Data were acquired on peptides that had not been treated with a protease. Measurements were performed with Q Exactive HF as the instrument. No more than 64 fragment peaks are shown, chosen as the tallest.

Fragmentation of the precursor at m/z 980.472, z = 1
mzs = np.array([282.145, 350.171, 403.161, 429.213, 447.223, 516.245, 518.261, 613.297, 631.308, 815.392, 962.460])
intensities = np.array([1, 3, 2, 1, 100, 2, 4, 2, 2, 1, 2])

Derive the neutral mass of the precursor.
(m/z − 1.00728) × 1 = 979.465 Da.

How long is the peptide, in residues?
It has 9 residues.

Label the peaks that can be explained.
350.171 y3 +PSF
447.223 y4 +P
518.261 y5 +A
631.308 b6
815.392 b8 +PS
429.213 y4-H2O
516.245 b5-H2O
613.297 b6-H2O
962.460 prec-H2O
282.145 int. PPS

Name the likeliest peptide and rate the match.
FSIDAPPSF (99%)

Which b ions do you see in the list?
b6 and b8.